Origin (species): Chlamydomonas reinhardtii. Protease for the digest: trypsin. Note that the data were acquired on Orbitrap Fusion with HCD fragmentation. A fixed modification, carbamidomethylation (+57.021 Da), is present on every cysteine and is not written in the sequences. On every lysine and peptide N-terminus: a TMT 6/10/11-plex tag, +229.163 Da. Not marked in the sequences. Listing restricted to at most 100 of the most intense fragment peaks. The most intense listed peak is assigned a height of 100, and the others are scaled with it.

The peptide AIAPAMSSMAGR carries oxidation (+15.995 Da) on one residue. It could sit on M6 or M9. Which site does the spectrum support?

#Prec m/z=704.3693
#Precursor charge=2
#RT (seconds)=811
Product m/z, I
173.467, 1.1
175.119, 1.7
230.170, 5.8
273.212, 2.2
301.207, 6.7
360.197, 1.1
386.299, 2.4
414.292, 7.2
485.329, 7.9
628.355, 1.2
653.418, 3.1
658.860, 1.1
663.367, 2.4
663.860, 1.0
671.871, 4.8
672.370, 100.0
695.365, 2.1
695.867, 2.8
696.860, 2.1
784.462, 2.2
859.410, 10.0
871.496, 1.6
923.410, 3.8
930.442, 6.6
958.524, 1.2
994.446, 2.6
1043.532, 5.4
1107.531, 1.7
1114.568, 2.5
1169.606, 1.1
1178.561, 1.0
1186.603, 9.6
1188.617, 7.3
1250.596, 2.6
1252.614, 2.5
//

The site is M9, and the peptide is written AIAPAMSSM[+15.9949]AGR. For b6 at 784.462, b7 at 871.496 and b8 at 958.524, M9 gives a match and placement on M6 gives none.

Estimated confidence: 0.99
Ions assigned: 175.12 y1, 230.17 intact tag, 273.21 a1, 301.21 b1, 386.30 a2, 414.29 b2, 485.33 b3, 653.42 b5, 672.37 prec-CH4SO^2, 695.37 prec-H2O^2, 695.87 prec-H2O^2 isotope, 784.46 b6, 859.41 y9-CH4SO, 871.50 b7, 923.41 y9, 930.44 y10-CH4SO, 958.52 b8, 994.45 y10, 1043.53 y11-CH4SO, 1107.53 y11